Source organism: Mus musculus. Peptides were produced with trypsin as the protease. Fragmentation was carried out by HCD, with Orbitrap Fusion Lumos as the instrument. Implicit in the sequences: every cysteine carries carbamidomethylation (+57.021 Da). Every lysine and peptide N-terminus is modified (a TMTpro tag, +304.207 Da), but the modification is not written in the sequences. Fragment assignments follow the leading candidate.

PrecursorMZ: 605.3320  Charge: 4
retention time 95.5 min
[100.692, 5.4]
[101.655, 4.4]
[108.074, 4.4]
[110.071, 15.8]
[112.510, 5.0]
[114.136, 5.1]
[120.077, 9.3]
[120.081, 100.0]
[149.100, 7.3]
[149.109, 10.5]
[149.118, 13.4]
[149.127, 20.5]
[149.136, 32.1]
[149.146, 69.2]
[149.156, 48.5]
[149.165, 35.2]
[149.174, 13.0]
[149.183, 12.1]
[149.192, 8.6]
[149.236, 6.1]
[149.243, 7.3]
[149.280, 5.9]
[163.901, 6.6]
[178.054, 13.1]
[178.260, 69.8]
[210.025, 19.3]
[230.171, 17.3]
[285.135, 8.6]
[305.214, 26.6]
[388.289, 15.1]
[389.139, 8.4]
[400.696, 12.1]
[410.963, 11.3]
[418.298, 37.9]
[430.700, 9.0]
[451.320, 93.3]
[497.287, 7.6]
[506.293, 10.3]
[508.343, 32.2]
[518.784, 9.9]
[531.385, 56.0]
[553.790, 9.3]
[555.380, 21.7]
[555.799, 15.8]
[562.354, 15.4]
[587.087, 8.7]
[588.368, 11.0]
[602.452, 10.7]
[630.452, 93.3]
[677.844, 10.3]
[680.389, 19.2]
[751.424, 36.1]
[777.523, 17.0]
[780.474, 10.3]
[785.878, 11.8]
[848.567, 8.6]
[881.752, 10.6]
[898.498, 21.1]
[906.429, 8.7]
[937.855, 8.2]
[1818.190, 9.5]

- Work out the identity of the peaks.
  451.320 y_1, 508.343 y_2, 680.389 y_4, 751.424 y_5, 898.498 y_6, 677.844 y_10++, 785.878 y_12++, 418.298 b_1, 531.385 b_2, 630.452 b_3, 777.523 b_4, 848.567 b_5, 602.452 a_3, 285.135 int FH, 110.071 imm. H, 120.081 imm. F, 305.214 cleaved tag

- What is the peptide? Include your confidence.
  LLVFATDDGFHFAGDGK (99%)

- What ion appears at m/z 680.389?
  m/z 680.389 = y_4; the last 4 residues (GDGK), charge 1+.

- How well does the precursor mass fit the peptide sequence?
  Theoretical m/z = 605.3292, thus error = +4.6 ppm.